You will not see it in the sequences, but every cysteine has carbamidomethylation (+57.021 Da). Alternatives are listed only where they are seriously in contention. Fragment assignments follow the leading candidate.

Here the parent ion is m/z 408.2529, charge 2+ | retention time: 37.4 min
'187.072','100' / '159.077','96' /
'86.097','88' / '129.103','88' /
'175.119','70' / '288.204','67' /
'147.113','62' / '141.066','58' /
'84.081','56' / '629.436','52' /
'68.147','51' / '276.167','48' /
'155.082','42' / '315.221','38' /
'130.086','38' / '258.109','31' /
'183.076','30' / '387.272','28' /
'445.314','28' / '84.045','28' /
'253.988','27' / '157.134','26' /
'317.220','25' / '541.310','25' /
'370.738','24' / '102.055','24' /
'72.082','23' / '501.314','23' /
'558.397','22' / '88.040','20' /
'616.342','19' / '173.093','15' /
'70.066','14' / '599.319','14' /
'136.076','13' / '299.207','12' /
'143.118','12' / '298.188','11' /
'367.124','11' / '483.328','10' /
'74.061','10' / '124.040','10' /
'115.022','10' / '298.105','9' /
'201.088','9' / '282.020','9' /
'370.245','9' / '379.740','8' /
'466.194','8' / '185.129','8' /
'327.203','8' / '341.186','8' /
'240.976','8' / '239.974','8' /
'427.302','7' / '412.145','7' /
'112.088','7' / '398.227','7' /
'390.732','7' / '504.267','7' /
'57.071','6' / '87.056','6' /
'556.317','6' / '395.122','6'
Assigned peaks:
y1 +K: 147.113
y3 +GI: 317.220
y4 +K: 445.314
y5 +I: 558.397
y6 +A: 629.436
y6++: 315.221
y7++ +E: 379.740
b2 +GE: 187.072
b3 +A: 258.109
b6 +IKG: 556.317
y1-H2O: 129.103
y1-NH3: 130.086
y3-H2O: 299.207
y4-H2O: 427.302
y7-H2O++: 370.738
a2: 159.077
int(AIKG): 370.245
immonium E-H2O: 84.045
immonium K-NH3: 84.081
immonium L/I: 86.097
immonium E: 102.055
Best hit: GEAIKGIK (0.99)
Modified residues: none
Molecular formula: C36H66N10O11
Calculated mass: 814.4913 Da
Precursor mass error: -0.0 ppm
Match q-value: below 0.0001
Measured neutral mass: 814.491 Da
Residues the ladder does not order: none

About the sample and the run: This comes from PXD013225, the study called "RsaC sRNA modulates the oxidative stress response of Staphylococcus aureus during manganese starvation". The sample analysed here came from Staphylococcus aureus. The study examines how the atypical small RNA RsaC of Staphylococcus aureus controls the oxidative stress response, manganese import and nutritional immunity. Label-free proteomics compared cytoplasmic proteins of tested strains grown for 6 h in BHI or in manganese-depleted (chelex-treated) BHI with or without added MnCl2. Conditions of this sample: material: cytoplasmic proteins; method: label-free nanoLC-MS/MS. enzyme=trypsin.